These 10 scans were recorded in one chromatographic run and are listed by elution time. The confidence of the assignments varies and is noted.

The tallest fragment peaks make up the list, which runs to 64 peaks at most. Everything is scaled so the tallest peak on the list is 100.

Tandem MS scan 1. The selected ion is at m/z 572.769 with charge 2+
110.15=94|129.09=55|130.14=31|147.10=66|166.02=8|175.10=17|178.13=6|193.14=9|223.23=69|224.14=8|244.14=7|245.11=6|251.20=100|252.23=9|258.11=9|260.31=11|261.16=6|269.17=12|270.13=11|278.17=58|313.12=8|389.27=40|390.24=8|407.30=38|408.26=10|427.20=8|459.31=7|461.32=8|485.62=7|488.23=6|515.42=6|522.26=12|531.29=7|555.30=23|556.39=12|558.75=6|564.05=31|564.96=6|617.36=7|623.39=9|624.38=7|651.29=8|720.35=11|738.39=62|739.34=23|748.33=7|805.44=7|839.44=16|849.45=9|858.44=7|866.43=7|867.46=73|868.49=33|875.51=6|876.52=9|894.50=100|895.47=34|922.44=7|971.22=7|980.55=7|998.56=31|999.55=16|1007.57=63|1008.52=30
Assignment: HLK[Formyl]SEDEMK
Estimated confidence: about even, 50%
Also possible: HLKS[Formyl]EDEMK (about even, 40%)
The site of the modification is ambiguous.
From protein: Myoglobin (MB, P02144) | Protein positions: 49-57 | Species: Homo sapiens | Precursor neutral mass: 1143.523 Da
Matched peaks for the leading candidate: {"y1": 147.10, "y2": 278.17, "y4": 522.26, "y5": 651.29, "y6": 738.39, "y7": 894.50, "y8": 1007.57, "b2": 251.20, "b5": 623.39, "b7": 867.46, "b8": 998.56, "y1-H2O": 129.09, "y2-H2O": 260.31, "y7-H2O": 876.52, "b3-H2O": 389.27, "b7-H2O": 849.45, "b8-H2O": 980.55, "a2": 223.23, "a7": 839.44, "y3 or b3": 407.30, "b6-H2O or y6-H2O": 720.35, "prec-H2O²⁺": 564.05, "y6+i": 739.34, "b7+i": 868.49, "y7+i": 895.47, "b8+i": 999.55, "y8+i": 1008.52}

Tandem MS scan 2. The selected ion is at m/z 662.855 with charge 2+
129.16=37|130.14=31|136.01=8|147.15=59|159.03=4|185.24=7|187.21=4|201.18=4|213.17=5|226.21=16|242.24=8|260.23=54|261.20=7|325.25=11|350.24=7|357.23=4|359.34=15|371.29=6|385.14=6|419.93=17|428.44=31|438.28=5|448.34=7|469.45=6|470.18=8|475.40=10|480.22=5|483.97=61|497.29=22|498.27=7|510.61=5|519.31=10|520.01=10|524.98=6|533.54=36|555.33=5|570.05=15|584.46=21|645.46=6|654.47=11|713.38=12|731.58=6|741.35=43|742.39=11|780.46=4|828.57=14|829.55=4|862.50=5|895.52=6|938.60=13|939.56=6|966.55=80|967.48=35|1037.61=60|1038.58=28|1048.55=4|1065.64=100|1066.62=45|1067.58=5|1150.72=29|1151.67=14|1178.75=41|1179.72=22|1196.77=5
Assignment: ADD[Dehydrated]GRPFPQVIK
Estimated confidence: highly likely, 85%
Modified residues: dehydration on D3 | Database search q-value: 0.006 | From protein: Fructose-bisphosphate aldolase A (ALDOA, P04075) | Protein positions: 88-99 | Species: Homo sapiens | Precursor neutral mass: 1323.695 Da
Matched peaks: {"y1": 147.15, "y2": 260.23, "y3": 359.34, "y5": 584.46, "y6": 731.58, "y7": 828.57, "y10²⁺": 570.05, "b2": 187.21, "b5": 497.29, "b7": 741.35, "b7²⁺": 371.29, "b8²⁺": 419.93, "b9": 966.55, "b9²⁺": 483.97, "b10": 1065.64, "b10²⁺": 533.54, "b11": 1178.75, "y1-H2O": 129.16, "y2-H2O": 242.24, "b5-NH3": 480.22, "b10-NH3": 1048.55, "a2": 159.03, "a7": 713.38, "a11": 1150.72, "b5+i": 498.27, "b7+i": 742.39, "y7+i": 829.55, "b9+i": 967.48, "b10+i": 1066.62, "b11+i": 1179.72}

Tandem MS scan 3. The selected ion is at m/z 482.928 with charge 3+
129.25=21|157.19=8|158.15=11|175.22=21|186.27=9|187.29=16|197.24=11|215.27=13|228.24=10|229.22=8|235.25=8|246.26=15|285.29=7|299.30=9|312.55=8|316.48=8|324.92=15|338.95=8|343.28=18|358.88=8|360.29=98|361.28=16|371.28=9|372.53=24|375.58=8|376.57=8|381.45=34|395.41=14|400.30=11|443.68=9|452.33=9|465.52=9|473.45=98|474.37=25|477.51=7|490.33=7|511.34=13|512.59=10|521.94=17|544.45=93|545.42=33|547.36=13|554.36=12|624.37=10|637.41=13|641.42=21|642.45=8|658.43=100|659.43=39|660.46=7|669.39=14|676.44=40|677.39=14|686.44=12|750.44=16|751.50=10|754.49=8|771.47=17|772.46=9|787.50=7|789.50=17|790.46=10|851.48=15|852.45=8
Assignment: [Formyl]-KKDFELNALNAR
Estimated confidence: less likely, 35%
Also possible: KK[Formyl]DFELNALNAR (less likely, 35%); K[Formyl]KDFELNALNAR (less likely, 20%)
The site of the modification is ambiguous.
From protein: Myosin-7 (MYH7, P12883) | Protein positions: 1082-1093 | Species: Homo sapiens | Precursor neutral mass: 1445.762 Da
Matched peaks for the leading candidate: {"y1": 175.22, "y2": 246.26, "y3": 360.29, "y4": 473.45, "y5": 544.45, "y6": 658.43, "b2": 285.29, "b3": 400.30, "b4": 547.36, "b5": 676.44, "b5²⁺": 338.95, "b6": 789.50, "b6²⁺": 395.41, "b7²⁺": 452.33, "y1-NH3": 158.15, "y2-H2O": 228.24, "y3-NH3": 343.28, "y6-NH3": 641.42, "y7-NH3": 754.49, "a1": 129.25, "y7 or b6-H2O": 771.47, "y3+i": 361.28, "y4+i": 474.37, "y5+i": 545.42, "y6-NH3+i": 642.45, "y6+i": 659.43, "b5+i": 677.39, "b6+i": 790.46}

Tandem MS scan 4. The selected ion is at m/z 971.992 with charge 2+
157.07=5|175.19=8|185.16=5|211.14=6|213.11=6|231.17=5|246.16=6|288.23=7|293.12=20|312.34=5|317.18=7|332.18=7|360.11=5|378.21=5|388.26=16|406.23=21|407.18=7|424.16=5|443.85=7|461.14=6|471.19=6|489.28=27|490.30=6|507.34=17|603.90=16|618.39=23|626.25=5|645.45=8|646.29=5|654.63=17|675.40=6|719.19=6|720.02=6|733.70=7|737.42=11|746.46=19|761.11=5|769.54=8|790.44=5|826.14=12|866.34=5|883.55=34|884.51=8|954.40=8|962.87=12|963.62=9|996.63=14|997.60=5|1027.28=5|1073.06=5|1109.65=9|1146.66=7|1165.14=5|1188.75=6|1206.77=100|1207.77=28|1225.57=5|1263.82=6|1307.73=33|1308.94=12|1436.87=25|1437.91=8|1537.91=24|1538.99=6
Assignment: [Formyl]-YTLTETPLLHTAQEAAR
Estimated confidence: highly likely, 85%
Modified residues: formylation on the N-terminus | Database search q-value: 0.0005 | From protein: Nebulin (NEB, P20929) | Protein positions: 5892-5908 | Species: Homo sapiens | Precursor neutral mass: 1941.969 Da
Matched peaks: {"y1": 175.19, "y2": 246.16, "y3": 317.18, "y6": 645.45, "y7": 746.46, "y8": 883.55, "y9": 996.63, "y10": 1109.65, "y11": 1206.77, "y11²⁺": 603.90, "y12": 1307.73, "y12²⁺": 654.63, "y13": 1436.87, "y13²⁺": 719.19, "y14": 1537.91, "y14²⁺": 769.54, "y15²⁺": 826.14, "b2": 293.12, "b3": 406.23, "b4": 507.34, "b6": 737.42, "y11-H2O": 1188.75, "b3-H2O": 388.26, "b4-H2O": 489.28, "b5-H2O": 618.39, "a3": 378.21, "prec-H2O²⁺": 962.87, "b3+i": 407.18, "b4-H2O+i": 490.30, "y8+i": 884.51, "y9+i": 997.60, "y11+i": 1207.77, "y13+i": 1437.91, "y14+i": 1538.99}

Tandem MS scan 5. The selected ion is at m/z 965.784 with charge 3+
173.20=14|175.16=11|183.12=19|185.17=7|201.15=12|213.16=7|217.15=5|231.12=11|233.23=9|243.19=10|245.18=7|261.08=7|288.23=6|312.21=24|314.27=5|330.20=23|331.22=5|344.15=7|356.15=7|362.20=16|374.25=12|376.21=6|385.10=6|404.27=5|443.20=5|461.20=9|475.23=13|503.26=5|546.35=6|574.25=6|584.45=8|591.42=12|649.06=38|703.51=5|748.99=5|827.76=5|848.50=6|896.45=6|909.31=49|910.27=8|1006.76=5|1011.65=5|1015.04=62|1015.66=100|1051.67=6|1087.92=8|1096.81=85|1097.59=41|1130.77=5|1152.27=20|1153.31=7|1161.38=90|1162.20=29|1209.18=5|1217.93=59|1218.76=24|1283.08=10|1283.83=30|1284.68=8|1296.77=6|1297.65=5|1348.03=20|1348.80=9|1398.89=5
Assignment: VTEMLEYPDYELDERYQ[Deamidated]EGIFVR
Estimated confidence: about even, 45%
Also possible: VTEMLEYPDYELDERYQEGIFVR selected as M+1 (less likely, 10%)
Precursor neutral mass: 2894.330 Da
Matched peaks for the leading candidate: {"y1": 175.16, "y5": 591.42, "y14²⁺": 909.31, "y16²⁺": 1015.66, "y17²⁺": 1096.81, "y18²⁺": 1161.38, "y19²⁺": 1217.93, "y20²⁺": 1283.83, "y21²⁺": 1348.03, "y22²⁺": 1398.89, "b2": 201.15, "b3": 330.20, "b4": 461.20, "b4²⁺": 231.12, "b5": 574.25, "y3-NH3": 404.27, "y19-H2O²⁺": 1209.18, "b2-H2O": 183.12, "b3-H2O": 312.21, "b4-H2O": 443.20, "b7-H2O": 848.50, "a2": 173.20}

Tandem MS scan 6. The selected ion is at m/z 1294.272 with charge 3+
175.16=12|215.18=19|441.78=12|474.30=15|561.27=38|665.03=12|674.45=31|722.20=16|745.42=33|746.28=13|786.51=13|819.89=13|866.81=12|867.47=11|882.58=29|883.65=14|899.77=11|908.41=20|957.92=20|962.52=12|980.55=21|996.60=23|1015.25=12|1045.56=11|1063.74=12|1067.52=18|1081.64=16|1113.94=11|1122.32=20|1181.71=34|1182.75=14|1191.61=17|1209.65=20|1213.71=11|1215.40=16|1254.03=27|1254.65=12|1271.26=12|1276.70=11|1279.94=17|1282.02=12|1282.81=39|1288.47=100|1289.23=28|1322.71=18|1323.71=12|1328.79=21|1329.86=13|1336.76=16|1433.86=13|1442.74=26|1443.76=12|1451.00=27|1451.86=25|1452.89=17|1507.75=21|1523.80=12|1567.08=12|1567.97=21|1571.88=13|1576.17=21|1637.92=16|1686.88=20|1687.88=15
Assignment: EIGEATEHLTQLEADLTDVQ[Deamidated]DENFNANHALSGLER
Estimated confidence: about even, 55%
Also possible: EIGEATEHLTQLEADLTDVQDEN[Deamidated]FNANHALSGLER (less likely, 30%); EIGEATEHLTQLEADLTDVQDENFN[Deamidated]ANHALSGLER (less likely, 10%)
The site of the modification is ambiguous.
From protein: Laminin subunit beta-2 (LAMB2, P55268) | Protein positions: 1268-1302 | Species: Homo sapiens | Precursor neutral mass: 3879.794 Da
Matched peaks for the leading candidate: {"y1": 175.16, "y4": 474.30, "y5": 561.27, "y6": 674.45, "y7": 745.42, "y8": 882.58, "y8²⁺": 441.78, "y9": 996.60, "y10": 1067.52, "y11": 1181.71, "y12": 1328.79, "y12²⁺": 665.03, "y13": 1442.74, "y13²⁺": 722.20, "y14": 1571.88, "y14²⁺": 786.51, "y15": 1686.88, "y17²⁺": 957.92, "y24²⁺": 1336.76, "y27²⁺": 1507.75, "y33³⁺": 1213.71, "b8": 867.47, "b9": 980.55, "b10": 1081.64, "b11": 1209.65, "b12": 1322.71, "b15": 1637.92, "y23-H2O²⁺": 1271.26, "b9-H2O": 962.52, "b11-H2O": 1191.61, "b13-H2O": 1433.86, "a2": 215.18, "prec-H2O³⁺": 1288.47, "y7+i": 746.28, "y8+i": 883.65, "y11+i": 1182.75, "b12+i": 1323.71, "y12+i": 1329.86, "y13+i": 1443.76, "y15+i": 1687.88}

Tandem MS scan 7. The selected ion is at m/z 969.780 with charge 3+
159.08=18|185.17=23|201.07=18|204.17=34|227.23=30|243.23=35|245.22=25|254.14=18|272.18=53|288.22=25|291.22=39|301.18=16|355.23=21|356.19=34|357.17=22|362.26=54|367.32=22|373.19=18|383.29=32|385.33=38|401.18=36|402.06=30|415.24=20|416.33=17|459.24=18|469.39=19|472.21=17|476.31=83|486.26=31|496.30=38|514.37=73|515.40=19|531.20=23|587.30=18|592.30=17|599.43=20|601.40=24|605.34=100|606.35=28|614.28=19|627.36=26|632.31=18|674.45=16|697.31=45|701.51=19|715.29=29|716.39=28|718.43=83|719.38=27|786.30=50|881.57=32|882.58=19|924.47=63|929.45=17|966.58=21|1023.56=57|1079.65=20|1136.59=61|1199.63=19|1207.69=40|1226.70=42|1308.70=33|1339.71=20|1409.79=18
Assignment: SAILEIPSSTVEDAGQYNC[Trioxidation]YIENASGK
Estimated confidence: more likely than not, 75%
Precursor neutral mass: 2906.318 Da
Matched peaks: {"y2": 204.17, "y3": 291.22, "y4": 362.26, "y5": 476.31, "y6": 605.34, "y7": 718.43, "b2": 159.08, "b3": 272.18, "b4": 385.33, "b5": 514.37, "b6": 627.36, "y5-NH3": 459.24, "y6-H2O": 587.30, "b3-H2O": 254.14, "b4-H2O": 367.32, "b5-H2O": 496.30, "b18-H2O²⁺": 929.45, "b22-H2O²⁺": 1207.69, "a6": 599.43, "y8 or b17²⁺": 881.57, "b5+i": 515.40, "y6+i": 606.35, "y7+i": 719.38}

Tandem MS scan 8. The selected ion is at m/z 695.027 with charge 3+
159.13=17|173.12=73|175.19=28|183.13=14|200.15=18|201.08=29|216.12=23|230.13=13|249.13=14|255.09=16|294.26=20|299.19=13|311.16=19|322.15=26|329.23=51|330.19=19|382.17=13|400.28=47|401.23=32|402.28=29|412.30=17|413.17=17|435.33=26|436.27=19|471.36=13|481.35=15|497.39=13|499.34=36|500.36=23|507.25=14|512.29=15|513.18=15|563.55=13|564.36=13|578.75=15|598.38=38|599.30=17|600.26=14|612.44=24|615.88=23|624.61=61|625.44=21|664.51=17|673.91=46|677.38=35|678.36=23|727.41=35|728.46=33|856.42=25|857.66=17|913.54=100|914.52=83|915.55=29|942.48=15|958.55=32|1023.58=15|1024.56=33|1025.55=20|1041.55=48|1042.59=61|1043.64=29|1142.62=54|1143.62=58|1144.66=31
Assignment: SLQAVITNLTQ[Deamidated]GEEYLFR
Estimated confidence: about even, 50%
Also possible: SLQAVITN[Deamidated]LTQGEEYLFR (less likely, 35%)
The site of the modification is ambiguous.
From protein: Titin (TTN, Q8WZ42) | Protein positions: 24112-24129 | Species: Homo sapiens | Precursor neutral mass: 2082.059 Da
Matched peaks for the leading candidate: {"y1": 175.19, "y2": 322.15, "y3": 435.33, "y4": 598.38, "y5": 727.41, "y6": 856.42, "y7": 913.54, "y8": 1042.59, "y9": 1143.62, "b2": 201.08, "b3": 329.23, "b4": 400.28, "b5": 499.34, "b6": 612.44, "b10": 1041.55, "b2-H2O": 183.13, "b3-H2O": 311.16, "b5-H2O": 481.35, "a2": 173.12, "y4+i": 599.30, "y8+i": 1043.64, "y9+i": 1144.66}

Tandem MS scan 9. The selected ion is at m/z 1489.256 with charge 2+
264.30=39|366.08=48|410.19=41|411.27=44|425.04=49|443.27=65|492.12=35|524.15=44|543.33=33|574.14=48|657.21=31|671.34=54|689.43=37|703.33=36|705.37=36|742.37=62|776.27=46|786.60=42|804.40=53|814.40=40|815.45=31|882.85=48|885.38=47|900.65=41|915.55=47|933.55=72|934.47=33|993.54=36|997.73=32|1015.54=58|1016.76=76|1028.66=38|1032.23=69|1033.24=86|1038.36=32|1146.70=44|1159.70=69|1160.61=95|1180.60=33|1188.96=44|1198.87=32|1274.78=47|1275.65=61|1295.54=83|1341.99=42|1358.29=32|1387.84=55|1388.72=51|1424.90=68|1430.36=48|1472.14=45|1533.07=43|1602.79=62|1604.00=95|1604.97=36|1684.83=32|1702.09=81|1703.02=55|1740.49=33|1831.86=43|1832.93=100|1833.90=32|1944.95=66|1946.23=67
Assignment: VLETVFDEVIMVDVLDSGDSAHLTLMK selected as M+1
Estimated confidence: almost certain, 99%
Modified residues: none | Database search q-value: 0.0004 | From protein: Glycogenin-1 (GYG1, P46976) | Protein positions: 50-76 | Species: Homo sapiens | Precursor neutral mass: 2976.497 Da (M+1 peak)
Matched peaks: {"y4": 492.12, "y6": 742.37, "y8": 900.65, "y9": 1015.54, "y11": 1159.70, "y12": 1274.78, "y13": 1387.84, "y17": 1831.86, "y18": 1944.95, "b4": 443.27, "b6": 689.43, "b7": 804.40, "b8": 933.55, "b6-H2O": 671.34, "b8-H2O": 915.55, "b8+i": 934.47, "y13+i": 1388.72}

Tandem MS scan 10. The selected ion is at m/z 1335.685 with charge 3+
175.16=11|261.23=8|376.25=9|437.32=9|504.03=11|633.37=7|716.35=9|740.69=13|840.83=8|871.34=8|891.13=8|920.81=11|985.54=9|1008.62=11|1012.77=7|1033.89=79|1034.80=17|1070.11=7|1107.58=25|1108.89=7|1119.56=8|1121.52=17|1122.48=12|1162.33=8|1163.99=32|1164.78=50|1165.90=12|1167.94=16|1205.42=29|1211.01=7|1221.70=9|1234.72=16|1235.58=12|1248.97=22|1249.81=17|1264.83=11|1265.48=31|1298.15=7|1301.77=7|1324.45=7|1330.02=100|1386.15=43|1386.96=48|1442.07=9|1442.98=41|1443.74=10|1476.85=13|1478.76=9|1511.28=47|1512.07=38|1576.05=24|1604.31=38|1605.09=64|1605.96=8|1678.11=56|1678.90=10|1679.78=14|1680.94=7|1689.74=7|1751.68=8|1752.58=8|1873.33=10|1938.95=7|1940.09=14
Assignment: no peptide assigned
Precursor neutral mass: 4004.033 Da

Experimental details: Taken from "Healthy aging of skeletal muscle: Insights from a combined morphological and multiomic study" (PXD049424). The sample was prepared from Homo sapiens. Label-free proteomic profiling of healthy human skeletal muscle biopsies from two groups, to describe molecular differences in muscle under physiological conditions. The proteomes of the two groups were compared as part of a combined morphological, transcriptomic and proteomic study. Proteins were subjected to digestion with trypsin. MS/MS on Orbitrap Fusion Lumos, fragmentation by HCD. Fragment masses are of low resolution, good to about 0.5 m/z.